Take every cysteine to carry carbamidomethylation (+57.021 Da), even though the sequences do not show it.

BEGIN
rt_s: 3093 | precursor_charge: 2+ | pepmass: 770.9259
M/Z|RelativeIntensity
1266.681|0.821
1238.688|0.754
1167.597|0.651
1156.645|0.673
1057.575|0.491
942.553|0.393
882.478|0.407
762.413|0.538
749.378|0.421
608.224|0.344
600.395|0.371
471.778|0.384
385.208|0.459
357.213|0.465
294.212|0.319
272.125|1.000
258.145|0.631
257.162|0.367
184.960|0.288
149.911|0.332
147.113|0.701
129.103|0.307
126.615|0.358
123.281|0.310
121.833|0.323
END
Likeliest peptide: VGDIVDIRGNGAVQK, probability 99%
Mods: none
Calculated mass: 1539.8369 Da
Mass error: +0.2 ppm
Share of listed intensity explained: 66%
Bond coverage: 6 of 14
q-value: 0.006
Protein match: Large ribosomal subunit protein eL21 (LOC113508567, A0A7E5X4C0)
Location: 36-50
Neutral mass: 1539.837 Da
Order not fixed by the main ion series: V1-D3, I7-V13
Identified fragments:
129.103 a2+
147.113 y1+
257.162 y2-H2O+
258.145 y2-NH3+
272.125 b3+
357.213 y3-NH3+
385.208 b4+
471.778 y9++
762.413 prec-NH3++
942.553 y9+
1057.575 y10+
1156.645 y11+
1238.688 a13+
1266.681 b13+

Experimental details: Material from Trichoplusia ni was analysed. Sample conditions: strain: High Five cells; material: purified recombinant human UBR4/KCMF1/CALM1 complex with copurified insect proteins; extract: HisTrap affinity and size-exclusion purification. Digest: trypsin. Instrument and fragmentation method: Orbitrap Exploris 480, HCD.